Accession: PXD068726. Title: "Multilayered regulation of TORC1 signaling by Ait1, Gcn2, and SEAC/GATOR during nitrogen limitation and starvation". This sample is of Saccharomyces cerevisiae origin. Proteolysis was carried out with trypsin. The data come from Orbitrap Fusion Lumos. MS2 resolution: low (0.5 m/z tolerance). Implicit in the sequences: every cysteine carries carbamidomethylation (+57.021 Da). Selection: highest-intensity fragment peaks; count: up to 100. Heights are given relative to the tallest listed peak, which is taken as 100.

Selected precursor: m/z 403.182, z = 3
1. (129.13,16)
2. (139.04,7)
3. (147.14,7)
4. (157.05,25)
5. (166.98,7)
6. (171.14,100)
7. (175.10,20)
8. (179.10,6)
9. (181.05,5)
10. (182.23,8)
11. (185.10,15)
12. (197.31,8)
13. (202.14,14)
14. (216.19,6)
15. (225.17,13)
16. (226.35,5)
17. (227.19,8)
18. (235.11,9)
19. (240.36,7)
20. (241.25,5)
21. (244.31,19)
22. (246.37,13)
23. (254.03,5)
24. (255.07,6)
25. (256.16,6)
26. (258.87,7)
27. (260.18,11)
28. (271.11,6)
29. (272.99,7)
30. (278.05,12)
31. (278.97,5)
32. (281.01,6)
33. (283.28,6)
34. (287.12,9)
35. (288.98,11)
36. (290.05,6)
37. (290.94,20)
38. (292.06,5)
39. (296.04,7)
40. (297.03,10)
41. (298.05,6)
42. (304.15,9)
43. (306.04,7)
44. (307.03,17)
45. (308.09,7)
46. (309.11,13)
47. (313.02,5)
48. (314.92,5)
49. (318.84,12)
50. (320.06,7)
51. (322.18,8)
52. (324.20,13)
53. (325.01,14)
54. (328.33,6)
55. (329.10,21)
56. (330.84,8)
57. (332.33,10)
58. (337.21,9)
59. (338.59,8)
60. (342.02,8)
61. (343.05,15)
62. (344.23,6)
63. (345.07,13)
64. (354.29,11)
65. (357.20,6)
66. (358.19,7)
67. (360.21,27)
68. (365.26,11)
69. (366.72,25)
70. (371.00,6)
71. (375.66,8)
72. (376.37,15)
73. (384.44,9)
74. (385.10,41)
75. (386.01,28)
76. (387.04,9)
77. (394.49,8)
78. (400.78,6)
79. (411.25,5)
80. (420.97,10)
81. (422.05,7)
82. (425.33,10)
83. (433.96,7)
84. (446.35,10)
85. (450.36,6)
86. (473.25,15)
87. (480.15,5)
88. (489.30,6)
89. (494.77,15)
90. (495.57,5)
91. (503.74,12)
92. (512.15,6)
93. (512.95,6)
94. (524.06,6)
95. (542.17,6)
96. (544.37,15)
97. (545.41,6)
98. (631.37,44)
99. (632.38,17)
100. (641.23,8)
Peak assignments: 175.10 y1 +R | 360.21 y3 +NA | 473.25 y4 +L | 544.37 y5 +A | 631.37 y6 +S | 385.10 y7++ +H | 503.74 y9++ +S(ph)A | 202.14 b2 +SN | 271.11 b3-H3PO4 | 185.10 b2-NH3 or b3++ | 545.41 y5 isotope | 632.38 y6 isotope
Peptide matches: {"SNS(ph)AHSALNAR": "60%", "SNSAHS(ph)ALNAR": "35%"}
Taxon: Saccharomyces cerevisiae | Neutral mass: 1206.524 Da